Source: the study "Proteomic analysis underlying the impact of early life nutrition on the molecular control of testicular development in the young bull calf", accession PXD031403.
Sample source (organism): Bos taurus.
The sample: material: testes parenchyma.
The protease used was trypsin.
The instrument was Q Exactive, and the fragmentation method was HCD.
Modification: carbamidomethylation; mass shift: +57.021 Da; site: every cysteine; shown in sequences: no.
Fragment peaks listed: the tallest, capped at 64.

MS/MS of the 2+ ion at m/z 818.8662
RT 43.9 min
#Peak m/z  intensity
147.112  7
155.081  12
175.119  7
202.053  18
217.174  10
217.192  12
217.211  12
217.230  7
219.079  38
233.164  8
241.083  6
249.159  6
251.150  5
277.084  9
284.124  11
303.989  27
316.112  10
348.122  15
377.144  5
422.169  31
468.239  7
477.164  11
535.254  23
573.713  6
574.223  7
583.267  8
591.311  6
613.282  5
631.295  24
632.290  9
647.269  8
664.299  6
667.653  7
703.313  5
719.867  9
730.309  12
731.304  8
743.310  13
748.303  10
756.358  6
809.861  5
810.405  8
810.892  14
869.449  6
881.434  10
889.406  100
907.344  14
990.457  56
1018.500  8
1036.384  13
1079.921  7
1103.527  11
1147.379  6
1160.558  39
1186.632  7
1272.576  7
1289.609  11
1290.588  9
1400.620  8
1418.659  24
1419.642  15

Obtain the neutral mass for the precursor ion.
1635.718 Da, obtained as 2 × (m/z − 1.00728).

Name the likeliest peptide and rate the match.
AM[Oxidation]EEGLTPQEICDK, confident, 99%

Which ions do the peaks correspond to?
147.112 (y1), 422.169 (y3), 535.254 (y4), 664.299 (y5), 889.406 (y7), 990.457 (y8), 1103.527 (y9), 1160.558 (y10), 1289.609 (y11), 1418.659 (y12), 219.079 (b2), 348.122 (b3), 477.164 (b4), 647.269 (b6), 1272.576 (y11-NH3), 1400.620 (y12-H2O), 155.081 (b2-CH4SO), 284.124 (b3-CH4SO), 583.267 (b6-CH4SO), 730.309 (b7-H2O), 809.861 (precursor-H2O^2+), 277.084 (internal-M[Oxidation]E), 316.112 (internal-EEG)